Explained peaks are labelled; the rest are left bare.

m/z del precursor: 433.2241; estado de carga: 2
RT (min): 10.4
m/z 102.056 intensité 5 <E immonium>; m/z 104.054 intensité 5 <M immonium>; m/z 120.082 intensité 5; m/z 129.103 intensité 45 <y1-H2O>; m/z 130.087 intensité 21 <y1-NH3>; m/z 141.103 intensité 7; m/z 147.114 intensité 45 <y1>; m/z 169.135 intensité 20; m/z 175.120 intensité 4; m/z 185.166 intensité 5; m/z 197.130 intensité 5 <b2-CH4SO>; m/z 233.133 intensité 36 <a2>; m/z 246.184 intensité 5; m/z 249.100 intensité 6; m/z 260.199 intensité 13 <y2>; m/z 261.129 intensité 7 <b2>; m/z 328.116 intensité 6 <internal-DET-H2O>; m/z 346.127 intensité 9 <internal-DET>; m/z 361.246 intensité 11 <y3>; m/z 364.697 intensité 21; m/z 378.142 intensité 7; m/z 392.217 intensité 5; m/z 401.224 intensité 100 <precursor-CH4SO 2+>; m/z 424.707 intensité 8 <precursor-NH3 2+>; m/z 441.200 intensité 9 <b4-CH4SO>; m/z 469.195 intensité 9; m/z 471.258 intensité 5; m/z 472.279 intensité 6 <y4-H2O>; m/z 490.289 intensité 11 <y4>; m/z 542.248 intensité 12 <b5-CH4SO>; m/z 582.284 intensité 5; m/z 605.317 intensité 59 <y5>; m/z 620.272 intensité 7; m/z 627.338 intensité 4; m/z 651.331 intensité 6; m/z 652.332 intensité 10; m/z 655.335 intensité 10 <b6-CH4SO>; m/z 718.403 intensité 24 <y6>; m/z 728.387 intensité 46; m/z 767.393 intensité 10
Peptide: M[+15.9949]LDETLK, very strong, 99%
Mods: oxidation on M1 | Elemental formula: C36H64N8O14S | Mass error: +8.5 ppm | Explained intensity: 70% | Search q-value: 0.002 | Protein's organism: Acididesulfobacillus acetoxydans | Observed mass: 864.434 Da

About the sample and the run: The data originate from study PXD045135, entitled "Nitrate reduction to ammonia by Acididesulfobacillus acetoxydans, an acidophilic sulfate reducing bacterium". The sample under study is from Acididesulfobacillus acetoxydans. Recorded for this sample: strain: DSM 29876; material: cells; medium: anoxic basal medium with glycerol and yeast extract; time: mid-exponential phase; treatment: nitrate as electron acceptor (20 mM nitrate). For digestion, trypsin was used. Which instrument and fragmentation? Orbitrap Exploris 480 and HCD.